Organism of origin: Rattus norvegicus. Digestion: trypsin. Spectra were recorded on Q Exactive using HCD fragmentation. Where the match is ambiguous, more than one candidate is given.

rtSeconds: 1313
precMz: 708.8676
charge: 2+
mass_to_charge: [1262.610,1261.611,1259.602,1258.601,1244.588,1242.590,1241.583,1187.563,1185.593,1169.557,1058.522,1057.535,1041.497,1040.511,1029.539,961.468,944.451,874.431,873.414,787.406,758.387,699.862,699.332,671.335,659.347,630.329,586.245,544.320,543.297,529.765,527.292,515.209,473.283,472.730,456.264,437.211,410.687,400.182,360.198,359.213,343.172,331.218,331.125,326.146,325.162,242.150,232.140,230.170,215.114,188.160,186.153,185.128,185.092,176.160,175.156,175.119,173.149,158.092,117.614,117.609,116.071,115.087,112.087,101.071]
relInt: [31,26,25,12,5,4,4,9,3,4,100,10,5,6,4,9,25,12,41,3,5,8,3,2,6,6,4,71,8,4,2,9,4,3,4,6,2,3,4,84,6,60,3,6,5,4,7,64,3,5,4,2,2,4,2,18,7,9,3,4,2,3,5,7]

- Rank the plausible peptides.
    (+229.16)-EPSSQDALQGR (confidence 99%)

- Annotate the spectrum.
  y1 = 175.119, y2 = 232.140, y3 = 360.198, y4 = 473.283, y5 = 544.320, y6 = 659.347, y7 = 787.406, y8 = 874.431, y9 = 961.468, y10 = 1058.522, y10²⁺ = 529.765, b1 = 359.213, b2 = 456.264, b3 = 543.297, b4 = 630.329, b5 = 758.387, b6 = 873.414, b7 = 944.451, b8 = 1057.535, b9 = 1185.593, y1-NH3 = 158.092, y2-NH3 = 215.114, y3-NH3 = 343.172, y5-NH3 = 527.292, y10-NH3 = 1041.497, b8-NH3 = 1040.511, a1 = 331.218, a8 = 1029.539, precursor-H2O²⁺ = 699.862, internal-PS = 185.092, internal-AL = 185.128, internal-LQ = 242.150, internal-SQD = 331.125, internal-PSSQ = 400.182, internal-PSSQD = 515.209, internal-PSSQDA = 586.245, imm Q = 101.071, imm R-NH3 = 112.087, tag ion = 230.170